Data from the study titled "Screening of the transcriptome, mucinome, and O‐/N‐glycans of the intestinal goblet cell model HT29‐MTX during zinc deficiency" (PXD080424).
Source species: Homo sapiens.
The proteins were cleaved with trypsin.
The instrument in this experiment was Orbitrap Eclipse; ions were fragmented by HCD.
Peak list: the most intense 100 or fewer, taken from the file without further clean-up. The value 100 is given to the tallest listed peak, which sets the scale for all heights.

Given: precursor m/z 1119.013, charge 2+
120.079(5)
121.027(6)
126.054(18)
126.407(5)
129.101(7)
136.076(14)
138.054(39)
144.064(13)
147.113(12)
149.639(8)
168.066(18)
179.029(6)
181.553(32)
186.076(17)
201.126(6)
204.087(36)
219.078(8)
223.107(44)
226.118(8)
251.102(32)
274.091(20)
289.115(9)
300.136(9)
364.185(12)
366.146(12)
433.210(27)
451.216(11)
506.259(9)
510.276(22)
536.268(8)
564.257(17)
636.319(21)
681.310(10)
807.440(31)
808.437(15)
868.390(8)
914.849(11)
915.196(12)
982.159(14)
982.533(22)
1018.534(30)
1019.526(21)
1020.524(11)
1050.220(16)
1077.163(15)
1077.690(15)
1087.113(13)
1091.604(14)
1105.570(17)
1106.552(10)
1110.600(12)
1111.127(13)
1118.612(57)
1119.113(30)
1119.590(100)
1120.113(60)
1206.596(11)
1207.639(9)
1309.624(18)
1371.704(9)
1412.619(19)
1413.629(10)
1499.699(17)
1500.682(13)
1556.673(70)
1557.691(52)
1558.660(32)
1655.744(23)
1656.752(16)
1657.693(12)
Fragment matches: [(147.113, "y1"), (510.276, "y4"), (807.440, "y7"), (1018.534, "y9"), (1105.570, "y10"), (1206.596, "y11"), (1309.624, "y12"), (1412.619, "y13"), (1556.673, "y15"), (1655.744, "y16"), (251.102, "b2"), (364.185, "b3"), (451.216, "b4"), (129.101, "y1-H2O"), (433.210, "b4-H2O"), (564.257, "b5-H2O"), (223.107, "a2"), (219.078, "internal SM"), (120.079, "imm(F)"), (136.076, "imm(Y)"), (808.437, "y7 isotope"), (1413.629, "y13 isotope"), (1656.752, "y16 isotope")]
Candidates:
1) SYLSMVGSCCTSPNPTVCFLK - firm
Mods: none | Chemical formula: C96H153N23O30S4 | Calculated mass: 2236.0037 Da | Share of listed intensity explained: 34% | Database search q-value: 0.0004 | Residues the ladder does not order: S1-Y2, G7-S8, P13-N14, P15-V17, C18-L20